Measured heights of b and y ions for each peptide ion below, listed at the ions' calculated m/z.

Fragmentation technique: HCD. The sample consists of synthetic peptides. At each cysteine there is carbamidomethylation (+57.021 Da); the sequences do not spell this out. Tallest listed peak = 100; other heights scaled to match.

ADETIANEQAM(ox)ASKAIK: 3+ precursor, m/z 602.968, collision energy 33
147.113 | 33 y1
187.071 | 89 b2
260.197 | 17 y2
316.114 | 22 b3
331.234 | 15 y3
382.720 | 2 y7^2+
417.162 | 18 b4
459.329 | 9 y4
482.268 | 9 y9^2+
546.361 | 14 y5
546.790 | 10 y10^2+
603.811 | 38 y11^2+
617.398 | 23 y6
639.330 | 100 y12^2+
695.872 | 38 y13^2+
746.395 | 34 y14^2+
764.433 | 23 y7
810.917 | 8 y15^2+
835.471 | 38 y8
868.430 | 6 y16^2+
963.529 | 29 y9
1092.572 | 9 y10
1206.615 | 12 y11
1277.652 | 12 y12

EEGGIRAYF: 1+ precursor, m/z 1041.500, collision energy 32
373.135 | 13 b4
486.219 | 7 b5
556.288 | 10 y4
642.321 | 34 b6
713.358 | 8 b7
783.415 | 100 y7
876.421 | 25 b8
912.457 | 36 y8

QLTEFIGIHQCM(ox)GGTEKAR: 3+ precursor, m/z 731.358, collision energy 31
175.119 | 11 y1
242.150 | 28 b2
246.156 | 5 y2
343.198 | 10 b3
374.251 | 12 y3
503.294 | 2 y4
577.258 | 9 y10^2+
604.341 | 2 y5
645.788 | 50 y11^2+
661.363 | 9 y6
702.330 | 11 y12^2+
718.384 | 16 y7
730.840 | 100 y13^2+
787.382 | 63 y14^2+
860.917 | 57 y15^2+
865.420 | 7 y8
925.438 | 23 y16^2+
975.962 | 70 y17^2+
1025.450 | 16 y9
1032.504 | 7 y18^2+
1153.509 | 13 y10
1290.568 | 8 y11

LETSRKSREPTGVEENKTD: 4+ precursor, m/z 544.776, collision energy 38
134.045 | 13 y1
235.092 | 18 y2
363.187 | 12 y3
448.241 | 2 b12^3+
477.230 | 11 y4
479.775 | 2 b8^2+
481.263 | 1 b13^3+
524.278 | 1 b14^3+
544.296 | 9 b9^2+
587.315 | 5 b5
592.823 | 2 b10^2+
605.306 | 2 b16^3+
606.273 | 12 y5
611.641 | 2 y16^3+
643.347 | 5 b11^2+
645.324 | 8 y17^3+
671.857 | 100 b12^2+
688.338 | 8 y18^3+
721.392 | 22 b13^2+
735.316 | 12 y6
785.913 | 13 b14^2+
795.392 | 4 y14^2+
850.434 | 11 b15^2+
907.456 | 3 b16^2+